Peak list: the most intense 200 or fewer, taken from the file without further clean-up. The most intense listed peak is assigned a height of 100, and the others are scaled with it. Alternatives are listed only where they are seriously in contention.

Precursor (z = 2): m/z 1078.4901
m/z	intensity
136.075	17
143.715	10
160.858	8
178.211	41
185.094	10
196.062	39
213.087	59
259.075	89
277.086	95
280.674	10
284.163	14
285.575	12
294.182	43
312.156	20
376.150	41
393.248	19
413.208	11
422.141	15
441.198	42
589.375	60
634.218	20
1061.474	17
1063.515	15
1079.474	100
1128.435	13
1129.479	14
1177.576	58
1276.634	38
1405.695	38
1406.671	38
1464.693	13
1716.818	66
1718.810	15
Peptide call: EM[+15.9949]YPDVEVNTEDEPVVFK
Confidence in the match: 99%
Close rivals: none
Chemical formula: C95H142N20O35S
Backbone bonds with an ion: 9 of 17
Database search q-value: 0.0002
Neutral mass: 2154.966 Da
Labelled peaks: 136.08 Imm-Y, 213.09 b2-CH4SO, 259.08 b2-H2O, 277.09 b2, 294.18 y2, 312.16 internal-PDV, 376.15 b3-CH4SO, 393.25 y3, 422.14 b3-H2O, 441.20 internal-PDVE, 589.38 y5, 634.22 b5-H2O, 1063.52 y9, 1177.58 y10, 1276.63 y11, 1405.70 y12, 1716.82 y15

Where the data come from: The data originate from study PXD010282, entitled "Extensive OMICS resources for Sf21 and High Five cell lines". Species listed for the study: Spodoptera frugiperda and Trichoplusia ni. Experimental condition: strain: High Five; material: cells; extract: tryptic peptides, high pH reversed-phase prefractionated; method: MaxQuant Andromeda peak list, HCD FTMS. Digestion of the proteins employed trypsin. Fragments with a clear isotope pattern were recalculated as singly charged ions.